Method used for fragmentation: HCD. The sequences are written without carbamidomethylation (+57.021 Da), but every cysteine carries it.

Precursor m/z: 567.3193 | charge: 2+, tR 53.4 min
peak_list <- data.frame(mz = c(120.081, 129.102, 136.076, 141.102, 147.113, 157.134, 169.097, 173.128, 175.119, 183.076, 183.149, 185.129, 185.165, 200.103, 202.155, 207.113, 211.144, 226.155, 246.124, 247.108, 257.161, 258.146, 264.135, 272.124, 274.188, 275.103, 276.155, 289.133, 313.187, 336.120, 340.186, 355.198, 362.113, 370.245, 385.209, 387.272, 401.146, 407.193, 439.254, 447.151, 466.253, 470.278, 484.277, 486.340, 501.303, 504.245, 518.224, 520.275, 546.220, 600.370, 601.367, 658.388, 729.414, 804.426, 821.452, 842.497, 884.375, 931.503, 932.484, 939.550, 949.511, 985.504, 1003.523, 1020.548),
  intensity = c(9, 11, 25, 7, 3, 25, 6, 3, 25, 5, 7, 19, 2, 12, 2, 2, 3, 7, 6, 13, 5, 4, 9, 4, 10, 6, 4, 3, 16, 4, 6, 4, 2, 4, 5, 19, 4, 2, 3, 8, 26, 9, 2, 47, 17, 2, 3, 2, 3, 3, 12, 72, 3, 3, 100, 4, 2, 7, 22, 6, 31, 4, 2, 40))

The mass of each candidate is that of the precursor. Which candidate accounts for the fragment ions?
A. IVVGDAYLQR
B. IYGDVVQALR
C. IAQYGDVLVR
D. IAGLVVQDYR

C

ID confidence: 99%
Fragment annotation: 175.119 = y1+ | 274.188 = y2+ | 387.272 = y3+ | 486.340 = y4+ | 601.367 = y5+ | 658.388 = y6+ | 821.452 = y7+ | 949.511 = y8+ | 1020.548 = y9+ | 185.129 = b2+ | 313.187 = b3+ | 257.161 = y2-NH3+ | 370.245 = y3-NH3+ | 804.426 = y7-NH3+ | 931.503 = y8-H2O+ | 932.484 = y8-NH3+ | 466.253 = y8-H2O++ | 1003.523 = y9-NH3+ | 157.134 = a2+ | 200.103 = internal-AQ | 272.124 = internal-GDV | 336.120 = internal-YGD | 385.209 = internal-GDVL | 136.076 = imm(Y)
Likely interfering peptide: SNCKPSTFAYPAPLEVPKEK/4 at m/z 566.54, with 147.113 = y1+ | 276.155 = y2+ | 362.113 = b3+ | 501.303 = y4+ | 600.370 = y5+ | 729.414 = y6+ | 842.497 = y7+ | 939.550 = y8+